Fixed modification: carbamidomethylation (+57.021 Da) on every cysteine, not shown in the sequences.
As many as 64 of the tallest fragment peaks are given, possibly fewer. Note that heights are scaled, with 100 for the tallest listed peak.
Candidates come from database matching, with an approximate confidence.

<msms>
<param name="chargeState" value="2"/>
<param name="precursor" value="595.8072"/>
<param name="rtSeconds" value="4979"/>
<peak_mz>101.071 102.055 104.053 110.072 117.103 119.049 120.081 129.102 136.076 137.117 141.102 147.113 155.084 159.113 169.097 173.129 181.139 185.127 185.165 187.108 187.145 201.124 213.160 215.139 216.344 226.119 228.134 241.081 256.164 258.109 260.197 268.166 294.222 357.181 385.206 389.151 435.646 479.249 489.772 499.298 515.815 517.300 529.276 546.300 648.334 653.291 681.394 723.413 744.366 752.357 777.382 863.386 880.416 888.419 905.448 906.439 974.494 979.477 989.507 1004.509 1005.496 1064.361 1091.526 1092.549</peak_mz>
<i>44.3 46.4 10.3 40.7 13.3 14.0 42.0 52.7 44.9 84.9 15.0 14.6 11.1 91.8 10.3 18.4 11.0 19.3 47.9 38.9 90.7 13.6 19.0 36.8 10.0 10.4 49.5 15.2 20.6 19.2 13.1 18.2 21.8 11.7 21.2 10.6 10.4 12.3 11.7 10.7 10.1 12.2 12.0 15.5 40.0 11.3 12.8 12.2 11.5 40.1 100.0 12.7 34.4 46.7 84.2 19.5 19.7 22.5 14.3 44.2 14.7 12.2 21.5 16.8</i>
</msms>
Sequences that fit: {"VSVQEMQELK": "almost certain"}
Chemical formula: C50H87N13O18S | Error: -1.2 ppm | Explained intensity: 39% | Cleavages seen: 7 of 9 | Measured neutral mass: 1189.600 Da | Order not shown by the fragments: V1-S2, Q7-E8
Fragment ions: [(147.113, "y1"), (260.197, "y2"), (517.300, "y4"), (648.334, "y5"), (777.382, "y6"), (905.448, "y7"), (1004.509, "y8"), (187.108, "b2"), (129.102, "y1-18"), (888.419, "y7-17"), (169.097, "b2-18"), (268.166, "b3-18"), (159.113, "a2"), (389.151, "int QEM"), (101.071, "Q immonium"), (102.055, "E immonium"), (104.053, "M immonium")]

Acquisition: Sample origin: Homo sapiens. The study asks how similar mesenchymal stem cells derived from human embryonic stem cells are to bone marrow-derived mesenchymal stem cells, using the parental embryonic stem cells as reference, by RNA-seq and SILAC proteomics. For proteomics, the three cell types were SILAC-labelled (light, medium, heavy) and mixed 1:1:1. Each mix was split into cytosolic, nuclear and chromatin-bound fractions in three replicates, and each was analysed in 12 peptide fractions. Sample conditions: material: cultured cells; method: SILAC triplex (light, medium, heavy), Q Exactive HCD DDA; mixed cell types: embryonic stem cells, embryonic stem cell-derived MSC, bone marrow-derived MSC; extract: chromatin-bound protein fraction; fraction: 2. Acquired with HCD fragmentation.